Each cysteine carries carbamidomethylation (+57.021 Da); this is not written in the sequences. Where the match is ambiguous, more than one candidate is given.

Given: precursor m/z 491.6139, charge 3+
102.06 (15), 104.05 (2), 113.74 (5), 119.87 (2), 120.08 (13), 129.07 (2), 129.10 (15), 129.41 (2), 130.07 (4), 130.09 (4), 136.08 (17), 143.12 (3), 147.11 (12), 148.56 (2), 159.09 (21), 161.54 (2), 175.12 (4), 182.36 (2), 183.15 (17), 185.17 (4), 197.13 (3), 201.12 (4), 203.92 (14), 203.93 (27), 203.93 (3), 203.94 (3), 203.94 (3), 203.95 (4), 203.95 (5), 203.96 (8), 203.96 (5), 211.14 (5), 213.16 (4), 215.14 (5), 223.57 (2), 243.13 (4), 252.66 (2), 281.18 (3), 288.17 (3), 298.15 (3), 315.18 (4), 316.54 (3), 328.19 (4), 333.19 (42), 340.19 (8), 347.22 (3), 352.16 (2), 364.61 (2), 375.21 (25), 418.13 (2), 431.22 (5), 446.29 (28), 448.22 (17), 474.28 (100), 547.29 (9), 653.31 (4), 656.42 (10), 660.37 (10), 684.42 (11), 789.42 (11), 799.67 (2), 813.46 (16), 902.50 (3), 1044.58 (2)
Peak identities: {"y1": 147.11, "y2": 333.19, "y3": 448.22, "y4": 547.29, "y5": 660.37, "y6": 789.42, "y7": 902.50, "b3": 375.21, "b4": 474.28, "b6": 684.42, "b7": 813.46, "y1-H2O": 129.10, "y1-NH3": 130.09, "y2-H2O": 315.18, "a3": 347.22, "a4": 446.29, "a6": 656.42, "internal-PL-CO": 183.15, "internal-LV-CO": 185.17, "internal-VP": 197.13, "internal-PL": 211.14, "internal-LV": 213.16, "internal-LE-CO": 215.14, "internal-LE": 243.13, "internal-LVD": 328.19, "internal-PLE": 340.19, "Imm-E": 102.06, "Imm-F": 120.08, "Imm-W": 159.09}
First choice: RFAVPLELVDWK
Estimated probability: 99%
Monoisotopic mass: 1471.8187 Da
Precursor error: +0.8 ppm
Cleavages seen: 9 of 11
Observed mass: 1471.820 Da
Residues the ladder does not order: R1-A3

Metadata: For digestion, trypsin was used. The measurements were made on Q Exactive.